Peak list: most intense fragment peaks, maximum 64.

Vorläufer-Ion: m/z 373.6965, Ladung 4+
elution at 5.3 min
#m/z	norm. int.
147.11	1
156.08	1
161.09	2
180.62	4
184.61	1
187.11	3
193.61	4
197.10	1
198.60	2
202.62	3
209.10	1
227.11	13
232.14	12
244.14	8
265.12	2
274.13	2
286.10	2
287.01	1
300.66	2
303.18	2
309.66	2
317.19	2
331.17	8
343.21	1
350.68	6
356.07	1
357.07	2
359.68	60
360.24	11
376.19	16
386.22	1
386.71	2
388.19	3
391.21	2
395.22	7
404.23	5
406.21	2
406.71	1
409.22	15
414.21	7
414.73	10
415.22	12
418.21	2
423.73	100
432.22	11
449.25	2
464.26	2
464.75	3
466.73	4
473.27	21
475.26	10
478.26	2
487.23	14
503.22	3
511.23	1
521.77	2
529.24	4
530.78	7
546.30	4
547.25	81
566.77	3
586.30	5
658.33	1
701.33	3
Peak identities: 147.11 y1, 180.62 y3^2, 227.11 b2-17, 244.14 b2, 265.12 b5-18^2, 274.13 b5^2, 303.18 a3, 331.17 b3, 343.21 y3-17, 360.24 y3, 386.22 y7-18^2, 386.71 y7-17^2, 395.22 y7^2, 404.23 a4, 414.21 b4-18, 414.73 y8-18^2, 415.22 y8-17^2, 423.73 y8^2, 432.22 b4, 464.26 y9-18^2, 464.75 y9-17^2, 473.27 y9^2, 475.26 y4, 521.77 y10-18^2, 529.24 b5-18, 530.78 y10^2, 546.30 y5, 547.25 b5, 566.77 b11^2
Suggested sequence: SRSTDVGSRADGRK
Probability: 0.99
Elemental formula: C57H102N24O23
Calculated monoisotopic mass: 1490.7550 Da
Precursor error: +1.3 ppm
Explained intensity: 65%
Backbone bonds with an ion: 10 of 13
Protein match: Centrosomal protein of 170 kDa (CEP170, Q5SW79)
Protein positions: 994-1007
Measured neutral mass: 1490.757 Da
Order not shown by the fragments: S1-R2, S8-R9, G12-R13

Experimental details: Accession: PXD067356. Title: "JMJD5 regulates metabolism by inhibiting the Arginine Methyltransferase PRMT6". The study covers Homo sapiens and Mus musculus. Sample conditions: genotype: JMJD5 wild type. Enzyme: trypsin. MS instrument: Orbitrap Fusion Lumos | fragmentation: HCD.